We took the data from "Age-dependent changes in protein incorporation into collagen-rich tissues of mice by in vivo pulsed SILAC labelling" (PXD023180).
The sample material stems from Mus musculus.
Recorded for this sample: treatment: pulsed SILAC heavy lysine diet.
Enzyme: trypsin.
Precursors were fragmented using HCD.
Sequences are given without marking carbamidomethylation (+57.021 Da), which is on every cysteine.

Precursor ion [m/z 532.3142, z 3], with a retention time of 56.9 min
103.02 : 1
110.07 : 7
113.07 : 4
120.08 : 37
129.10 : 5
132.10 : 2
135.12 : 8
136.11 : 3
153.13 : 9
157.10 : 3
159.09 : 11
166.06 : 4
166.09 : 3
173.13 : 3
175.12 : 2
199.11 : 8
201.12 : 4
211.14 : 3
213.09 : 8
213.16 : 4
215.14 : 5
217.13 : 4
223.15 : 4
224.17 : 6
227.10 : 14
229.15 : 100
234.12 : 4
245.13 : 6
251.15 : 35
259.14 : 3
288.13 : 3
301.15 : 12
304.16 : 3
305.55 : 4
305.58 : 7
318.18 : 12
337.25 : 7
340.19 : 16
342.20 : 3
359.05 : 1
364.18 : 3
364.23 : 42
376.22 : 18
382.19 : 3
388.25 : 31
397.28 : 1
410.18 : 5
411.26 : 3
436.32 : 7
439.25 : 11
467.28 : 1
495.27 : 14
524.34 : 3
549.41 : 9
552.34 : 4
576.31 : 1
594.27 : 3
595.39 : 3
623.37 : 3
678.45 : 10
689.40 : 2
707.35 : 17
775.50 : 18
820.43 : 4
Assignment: IHIMPDIPEIVLAK(+6)
Certainty: near certain
Also possible: none in contention
PTMs: a heavy SILAC label on K14
Chemical formula: C68[13C]6H125N17O19S
From protein: Nebulin (Neb, A0A571BF58)
Protein positions: 1999-2012
Species: Mus musculus
Measured neutral mass: 1593.921 Da
Identified fragments: y1 153.13 | y2 224.17 | y3 337.25 | y4 436.32 | y5 549.41 | y6 678.45 | y7 775.50 | y7++ 388.25 | b2 251.15 | b3 364.23 | b4 495.27 | b6 707.35 | b7 820.43 | y1-H2O 135.12 | y1-NH3 136.11 | a2 223.15 | a4 467.28 | int. IPE 340.19 | int. EIV 342.20 | int. HIM 382.19 | int. IVLA 397.28 | int. PEIV 439.25 | int. PEIVL 552.34 | int. PEIVLA 623.37 | H immonium 110.07